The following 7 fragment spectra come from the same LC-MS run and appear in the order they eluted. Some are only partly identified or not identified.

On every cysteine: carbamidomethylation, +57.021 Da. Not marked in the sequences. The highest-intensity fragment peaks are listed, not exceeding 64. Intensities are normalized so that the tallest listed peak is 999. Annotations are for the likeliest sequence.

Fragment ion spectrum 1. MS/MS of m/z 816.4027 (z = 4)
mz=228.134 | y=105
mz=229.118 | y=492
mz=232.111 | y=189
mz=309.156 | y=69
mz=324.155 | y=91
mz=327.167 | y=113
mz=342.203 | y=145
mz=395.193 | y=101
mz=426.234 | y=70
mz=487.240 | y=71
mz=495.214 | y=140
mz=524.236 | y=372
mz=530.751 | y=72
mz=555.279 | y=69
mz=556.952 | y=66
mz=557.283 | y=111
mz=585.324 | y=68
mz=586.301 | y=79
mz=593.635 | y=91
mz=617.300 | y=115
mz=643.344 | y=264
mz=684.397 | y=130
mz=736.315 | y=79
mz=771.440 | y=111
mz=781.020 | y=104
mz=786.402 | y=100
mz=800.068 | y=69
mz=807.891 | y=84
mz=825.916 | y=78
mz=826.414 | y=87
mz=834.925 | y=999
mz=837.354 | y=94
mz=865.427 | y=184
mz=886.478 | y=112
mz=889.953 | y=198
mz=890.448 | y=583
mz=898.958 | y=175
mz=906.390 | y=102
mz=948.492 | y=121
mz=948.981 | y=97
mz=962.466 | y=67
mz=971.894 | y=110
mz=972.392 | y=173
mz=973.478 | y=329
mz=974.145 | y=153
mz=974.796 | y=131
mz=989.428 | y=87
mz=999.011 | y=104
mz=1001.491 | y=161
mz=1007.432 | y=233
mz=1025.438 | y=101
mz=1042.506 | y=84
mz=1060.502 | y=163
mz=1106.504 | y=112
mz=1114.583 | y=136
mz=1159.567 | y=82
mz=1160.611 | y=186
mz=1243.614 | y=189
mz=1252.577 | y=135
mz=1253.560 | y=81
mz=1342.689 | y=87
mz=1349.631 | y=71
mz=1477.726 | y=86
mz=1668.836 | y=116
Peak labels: 643.344 y_6, 771.440 y_7 +K, 886.478 y_8 +D, 1001.491 y_9 +D, 1114.583 y_10 +L, 1243.614 y_11 +E, 1342.689 y_12 +V, 786.402 y_14(2+) +TQ, 1668.836 y_15 +P, 834.925 y_15(2+), 556.952 y_15(3+), 898.958 y_16(2+) +Q, 948.492 y_17(2+) +V, 999.011 y_18(2+) +T, 974.145 y_27(3+), 229.118 b_2 +EV, 342.203 b_3 +I, 865.427 b_8, 962.466 b_9 +P, 825.916 y_15-18(2+), 826.414 y_15-17(2+), 889.953 y_16-18(2+), 890.448 y_16-17(2+), 228.134 int VQ, 309.156 int QPT-18, 324.155 int PPE, 327.167 int QPT, 395.193 int PPEA, 426.234 int TVQP, 524.236 int PPEAE, 555.279 int PTQVE, 557.283 y_15(3+) 13C
Shortlist:
1. EVIPPEAEPDTSTVQPTQVELDDKPAEQAK as its M+1 isotope [near certain, 98%]
PTMs: none
Elemental formula: C140H225N35O54
Calculated monoisotopic mass: 3260.5936 Da
Share of listed intensity explained: 61%
Protein: Dynein-like protein (GL50803_0015460, A8BXI4)
Organism: Giardia intestinalis

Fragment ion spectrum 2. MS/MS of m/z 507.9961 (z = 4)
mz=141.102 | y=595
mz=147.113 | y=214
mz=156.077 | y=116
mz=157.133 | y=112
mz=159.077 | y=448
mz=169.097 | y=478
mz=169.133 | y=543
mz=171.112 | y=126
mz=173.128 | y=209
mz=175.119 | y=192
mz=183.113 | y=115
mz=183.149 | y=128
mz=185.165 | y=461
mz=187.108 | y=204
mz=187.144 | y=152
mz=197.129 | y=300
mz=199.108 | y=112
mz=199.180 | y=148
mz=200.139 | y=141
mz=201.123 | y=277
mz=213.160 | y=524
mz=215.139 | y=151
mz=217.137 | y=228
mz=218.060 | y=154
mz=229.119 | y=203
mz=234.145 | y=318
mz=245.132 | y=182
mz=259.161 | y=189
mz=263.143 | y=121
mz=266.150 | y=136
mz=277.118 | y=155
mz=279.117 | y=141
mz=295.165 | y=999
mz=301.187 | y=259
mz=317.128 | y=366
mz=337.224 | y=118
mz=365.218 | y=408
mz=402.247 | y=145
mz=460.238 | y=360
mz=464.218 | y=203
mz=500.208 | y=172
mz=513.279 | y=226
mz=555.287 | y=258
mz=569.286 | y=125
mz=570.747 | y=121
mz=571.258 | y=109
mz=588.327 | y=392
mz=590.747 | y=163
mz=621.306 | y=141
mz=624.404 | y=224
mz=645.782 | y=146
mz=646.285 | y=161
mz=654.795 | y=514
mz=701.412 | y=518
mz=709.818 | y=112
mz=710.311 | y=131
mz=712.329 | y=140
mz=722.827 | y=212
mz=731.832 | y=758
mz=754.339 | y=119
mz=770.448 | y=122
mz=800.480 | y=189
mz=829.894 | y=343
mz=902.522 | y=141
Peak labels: 147.113 y_1 +K, 234.145 y_2 +S, 460.238 y_4 +PE, 570.747 y_10(2+), 654.795 y_12(2+) +PA, 159.077 b_2 +SA, 646.285 y_12-17(2+)
Shortlist:
1. SAPAPVPTPAPLMETAPESK plus a calcium ion in place of two protons (+37.947 Da), site not determined [toss-up, 40%]

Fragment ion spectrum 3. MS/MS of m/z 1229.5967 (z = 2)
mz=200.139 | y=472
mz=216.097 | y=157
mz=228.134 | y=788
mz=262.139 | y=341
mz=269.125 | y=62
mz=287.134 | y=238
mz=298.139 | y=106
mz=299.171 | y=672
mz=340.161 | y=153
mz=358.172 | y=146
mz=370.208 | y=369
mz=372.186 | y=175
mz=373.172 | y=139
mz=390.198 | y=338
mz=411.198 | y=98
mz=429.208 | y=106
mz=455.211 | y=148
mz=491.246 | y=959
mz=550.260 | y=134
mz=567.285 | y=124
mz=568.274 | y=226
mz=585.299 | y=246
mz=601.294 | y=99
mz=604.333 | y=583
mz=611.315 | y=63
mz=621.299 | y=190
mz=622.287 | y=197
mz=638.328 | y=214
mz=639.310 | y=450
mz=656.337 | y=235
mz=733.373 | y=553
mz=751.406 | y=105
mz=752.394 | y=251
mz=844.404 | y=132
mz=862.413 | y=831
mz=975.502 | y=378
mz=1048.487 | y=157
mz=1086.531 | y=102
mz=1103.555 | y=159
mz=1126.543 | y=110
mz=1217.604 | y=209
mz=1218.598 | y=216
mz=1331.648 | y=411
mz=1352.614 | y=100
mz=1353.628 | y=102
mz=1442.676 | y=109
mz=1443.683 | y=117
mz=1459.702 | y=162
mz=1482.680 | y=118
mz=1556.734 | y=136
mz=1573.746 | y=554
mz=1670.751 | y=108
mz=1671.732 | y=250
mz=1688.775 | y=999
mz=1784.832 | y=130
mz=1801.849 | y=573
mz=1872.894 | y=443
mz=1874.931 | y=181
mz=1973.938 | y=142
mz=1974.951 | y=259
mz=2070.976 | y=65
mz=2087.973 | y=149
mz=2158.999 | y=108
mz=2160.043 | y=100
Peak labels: 262.139 y_2 +DK, 390.198 y_3 +Q, 491.246 y_4 +T, 604.333 y_5 +L, 733.373 y_6 +E, 862.413 y_7 +E, 975.502 y_8 +I, 1103.555 y_9 +Q, 1217.604 y_10 +N, 1331.648 y_11 +N, 1459.702 y_12 +Q, 1573.746 y_13 +N, 1688.775 y_14 +D, 1801.849 y_15 +I, 1872.894 y_16 +A, 1973.938 y_17 +T, 2087.973 y_18 +N, 2158.999 y_19 +A, 228.134 b_2 +NI, 299.171 b_3 +A, 370.208 b_4 +A, 585.299 b_6 +NT, 656.337 b_7 +A, 1126.543 b_11, 1482.680 b_14 +NNQ, 372.186 y_3-18, 373.172 y_3-17, 844.404 y_7-18, 1086.531 y_9-17, 1442.676 y_12-17, 1556.734 y_13-17, 1670.751 y_14-18, 1671.732 y_14-17, 1784.832 y_15-17, 2070.976 y_18-17, 567.285 b_6-18, 568.274 b_6-17, 638.328 b_7-18, 639.310 b_7-17, 751.406 b_8-18, 752.394 b_8-17, 200.139 a_2, 216.097 int NT, 269.125 int ANT-18, 287.134 int ANT, 358.172 int AANT, 1218.598 y_10 13C, 1443.683 y_12-17 13C, 1974.951 y_17 13C
Shortlist:
1. NIAANTAIDNQNNQIEELTQDK as its M+1 isotope [near certain, 99%]
PTMs: none
Elemental formula: C100H165N31O41
Calculated monoisotopic mass: 2456.1779 Da
Share of listed intensity explained: 88%
Protein: Coiled-coil protein (GL50803_0015591, A0A644F565)
Organism: Giardia intestinalis

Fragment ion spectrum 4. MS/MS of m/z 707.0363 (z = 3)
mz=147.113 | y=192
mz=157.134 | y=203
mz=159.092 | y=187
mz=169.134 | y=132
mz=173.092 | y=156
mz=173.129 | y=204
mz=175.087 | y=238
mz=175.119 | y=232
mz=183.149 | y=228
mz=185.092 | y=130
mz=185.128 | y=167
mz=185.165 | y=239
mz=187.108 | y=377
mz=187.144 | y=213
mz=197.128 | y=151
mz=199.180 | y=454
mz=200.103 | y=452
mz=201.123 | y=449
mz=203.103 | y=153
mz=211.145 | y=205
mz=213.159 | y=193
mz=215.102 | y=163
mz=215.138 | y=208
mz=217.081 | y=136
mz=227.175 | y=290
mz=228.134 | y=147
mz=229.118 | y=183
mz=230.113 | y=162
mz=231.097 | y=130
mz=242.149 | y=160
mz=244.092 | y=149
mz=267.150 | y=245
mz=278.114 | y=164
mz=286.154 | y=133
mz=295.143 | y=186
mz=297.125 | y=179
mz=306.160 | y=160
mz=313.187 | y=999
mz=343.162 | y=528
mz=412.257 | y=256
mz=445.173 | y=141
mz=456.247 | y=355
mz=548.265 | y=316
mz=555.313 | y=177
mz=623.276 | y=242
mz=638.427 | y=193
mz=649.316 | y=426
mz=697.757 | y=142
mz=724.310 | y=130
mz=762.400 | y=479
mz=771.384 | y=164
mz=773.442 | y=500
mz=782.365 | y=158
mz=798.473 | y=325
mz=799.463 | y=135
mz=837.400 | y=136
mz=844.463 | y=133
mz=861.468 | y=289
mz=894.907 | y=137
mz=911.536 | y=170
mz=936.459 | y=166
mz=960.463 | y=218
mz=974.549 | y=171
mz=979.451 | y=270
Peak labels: 147.113 y_1 +K, 548.265 y_5, 649.316 y_6 +T, 762.400 y_7 +I, 861.468 y_8 +V, 974.549 y_9 +L, 215.102 b_2 +DV, 343.162 b_3 +Q, 456.247 b_4 +L, 555.313 b_5 +V, 187.108 a_2
Shortlist:
1. DVQLVSASDTQLVITGTDQK as its M+1 isotope [near certain, 99%]
PTMs: none
Elemental formula: C89H152N24O35
Calculated monoisotopic mass: 2117.0852 Da
Share of listed intensity explained: 23%
Protein: Uncharacterized protein (GL50803_001875, A0A644EYN4)
Organism: Giardia intestinalis

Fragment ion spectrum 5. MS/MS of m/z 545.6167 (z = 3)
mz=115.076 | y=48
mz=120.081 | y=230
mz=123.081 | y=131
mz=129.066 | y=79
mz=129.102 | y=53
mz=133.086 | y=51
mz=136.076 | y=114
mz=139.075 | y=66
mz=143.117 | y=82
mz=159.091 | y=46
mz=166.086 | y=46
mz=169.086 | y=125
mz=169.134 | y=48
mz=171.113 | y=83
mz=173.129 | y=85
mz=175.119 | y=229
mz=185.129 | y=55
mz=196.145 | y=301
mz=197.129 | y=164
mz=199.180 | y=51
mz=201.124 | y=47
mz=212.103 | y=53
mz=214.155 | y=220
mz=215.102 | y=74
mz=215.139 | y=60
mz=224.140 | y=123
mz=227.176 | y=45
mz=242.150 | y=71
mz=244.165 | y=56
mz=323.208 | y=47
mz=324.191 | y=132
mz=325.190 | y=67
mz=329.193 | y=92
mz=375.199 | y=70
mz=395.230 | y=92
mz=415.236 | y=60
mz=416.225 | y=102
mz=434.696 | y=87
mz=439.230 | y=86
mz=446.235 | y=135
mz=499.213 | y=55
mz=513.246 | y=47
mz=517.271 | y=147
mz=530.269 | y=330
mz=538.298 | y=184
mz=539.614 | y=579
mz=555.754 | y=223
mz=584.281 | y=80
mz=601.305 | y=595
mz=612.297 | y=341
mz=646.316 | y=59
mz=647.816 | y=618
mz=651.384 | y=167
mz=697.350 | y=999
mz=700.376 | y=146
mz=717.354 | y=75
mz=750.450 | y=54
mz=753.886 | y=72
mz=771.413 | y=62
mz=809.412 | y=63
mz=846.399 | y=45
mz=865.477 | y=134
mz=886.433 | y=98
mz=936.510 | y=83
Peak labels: 175.119 y_1 +R, 375.199 y_3 +AE, 446.235 y_4 +A, 517.271 y_5 +A, 646.316 y_6 +E, 717.354 y_7 +A, 846.399 y_8 +E, 499.213 y_9(2+) +E[+21.9819], 555.754 y_10(2+) +L, 612.297 y_11(2+) +L, 647.816 y_12(2+) +A, 697.350 y_13(2+) +V, 753.886 y_14(2+) +I, 242.150 b_2 +QI, 224.140 b_2-18, 323.208 b_3-18, 324.191 b_3-17, 395.230 b_4-17, 214.155 a_2, 539.614 precursor-18(3+), 143.117 int VA-28, 171.113 int VA, 185.129 int AL, 199.180 int LL-28, 227.176 int LL
Shortlist:
1. QIVALLEEAEAAAER with a sodium ion in place of a proton (+21.982 Da) (unlocalised) [very likely, 90%]
Protein: Coiled-coil protein (GL50803_00113677, A0A644F1V6)
Organism: Giardia intestinalis

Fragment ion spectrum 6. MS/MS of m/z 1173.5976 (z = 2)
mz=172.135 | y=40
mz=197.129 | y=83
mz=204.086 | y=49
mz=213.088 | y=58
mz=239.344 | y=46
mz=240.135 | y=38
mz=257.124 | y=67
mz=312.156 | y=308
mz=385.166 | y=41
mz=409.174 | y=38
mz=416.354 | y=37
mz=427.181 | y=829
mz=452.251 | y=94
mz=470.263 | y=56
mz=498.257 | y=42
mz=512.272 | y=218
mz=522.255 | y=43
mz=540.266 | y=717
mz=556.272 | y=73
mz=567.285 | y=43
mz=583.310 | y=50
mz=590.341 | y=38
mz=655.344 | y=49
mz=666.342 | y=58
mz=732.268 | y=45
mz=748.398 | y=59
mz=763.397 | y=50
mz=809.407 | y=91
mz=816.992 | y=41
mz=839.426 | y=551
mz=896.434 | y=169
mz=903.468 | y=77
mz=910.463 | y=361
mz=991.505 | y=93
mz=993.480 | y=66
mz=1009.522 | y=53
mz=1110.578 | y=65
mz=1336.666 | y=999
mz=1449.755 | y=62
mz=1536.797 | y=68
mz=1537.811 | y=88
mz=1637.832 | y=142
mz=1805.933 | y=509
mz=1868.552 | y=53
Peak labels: 257.124 y_2 +TH, 556.272 y_5 +DLA, 655.344 y_6 +V, 839.426 y_8 +PS, 910.463 y_9 +A, 1110.578 y_11 +SI, 1336.666 y_13 +PE, 1449.755 y_14 +L, 1536.797 y_15 +S, 1637.832 y_16 +T, 1805.933 y_18 +PA, 903.468 y_18(2+), 213.088 b_2 +DP, 312.156 b_3 +V, 427.181 b_4 +D, 540.266 b_5 +L, 809.407 b_8 +PAT, 896.434 b_9 +S, 1009.522 b_10 +L, 409.174 b_4-18, 522.255 b_5-18, 991.505 b_10-18, 512.272 a_5, 197.129 int PV, 470.263 int PATSL, 498.257 int PESIA, 583.310 int PSVDLA, 1537.811 y_15 13C
Shortlist:
1. DPVDLPATSLPESIAPSVDLATH as its M+1 isotope [near certain, 99%]
PTMs: none
Elemental formula: C103H165N25O37
Calculated monoisotopic mass: 2344.1798 Da
Share of listed intensity explained: 88%
Protein: Uncharacterized protein (GL50803_0090665, A0A644FBJ4)
Organism: Giardia intestinalis

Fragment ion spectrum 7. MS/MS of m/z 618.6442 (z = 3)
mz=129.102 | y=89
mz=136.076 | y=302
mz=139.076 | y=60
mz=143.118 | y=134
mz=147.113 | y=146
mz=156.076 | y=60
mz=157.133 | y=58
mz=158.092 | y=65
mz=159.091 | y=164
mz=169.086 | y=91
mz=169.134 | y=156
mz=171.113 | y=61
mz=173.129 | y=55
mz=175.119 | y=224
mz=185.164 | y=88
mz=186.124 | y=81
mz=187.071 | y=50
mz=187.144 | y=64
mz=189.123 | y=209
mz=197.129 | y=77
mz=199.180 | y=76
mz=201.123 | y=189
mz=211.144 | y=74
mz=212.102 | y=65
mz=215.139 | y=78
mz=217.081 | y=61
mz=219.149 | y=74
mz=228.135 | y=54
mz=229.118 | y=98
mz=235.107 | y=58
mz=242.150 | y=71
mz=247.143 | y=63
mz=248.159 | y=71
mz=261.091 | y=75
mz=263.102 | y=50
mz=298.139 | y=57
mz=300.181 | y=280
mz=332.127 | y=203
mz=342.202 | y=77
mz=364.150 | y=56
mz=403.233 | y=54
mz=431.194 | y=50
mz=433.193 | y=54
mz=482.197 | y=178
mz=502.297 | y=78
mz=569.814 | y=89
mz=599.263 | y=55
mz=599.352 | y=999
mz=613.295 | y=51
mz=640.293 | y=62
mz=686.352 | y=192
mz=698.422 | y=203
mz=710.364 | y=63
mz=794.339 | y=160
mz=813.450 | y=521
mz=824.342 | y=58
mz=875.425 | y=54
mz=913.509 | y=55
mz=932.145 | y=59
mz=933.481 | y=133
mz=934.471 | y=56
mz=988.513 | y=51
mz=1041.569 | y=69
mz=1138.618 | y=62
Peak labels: 175.119 y_1 +R, 403.233 y_3 +VE, 502.297 y_4 +V, 599.352 y_5 +P, 300.181 y_5(2+), 698.422 y_6 +V, 813.450 y_7 +D, 261.091 b_2 +ME, 332.127 b_3 +A, 431.194 b_4 +V, 794.339 b_7 +TFD, 158.092 y_1-17, 1041.569 y_9-18, 364.150 int TFD
Shortlist:
1. MEAVTFDFVDVPVVER as its M+1 isotope [near certain, 99%]
PTMs: none
Elemental formula: C84H129N19O26S
Calculated monoisotopic mass: 1851.9077 Da
Share of listed intensity explained: 41%
Protein: Uncharacterized protein (GL50803_006464, A8B467)
Organism: Giardia intestinalis

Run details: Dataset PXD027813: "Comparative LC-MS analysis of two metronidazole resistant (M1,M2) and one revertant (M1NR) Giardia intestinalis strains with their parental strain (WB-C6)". Sample origin: Giardia lamblia ATCC 50803. Proteomic comparison of two UV-mutagenesis-derived, in vitro selected metronidazole-resistant Giardia intestinalis lines (M1, M2) and a spontaneous sensitive revertant (M1NR) with their parental line WB-C6, to find changes underlying metronidazole resistance. Four replicates per line were grown without metronidazole; M1 was also grown with 20 µM metronidazole. The sample: material: trophozoite cells; medium: TYI-S-33; strain: WB-C6; genotype: parental, metronidazole sensitive. Proteins were proteolysed with trypsin. Precursors were fragmented using HCD; instrument: Q Exactive Plus.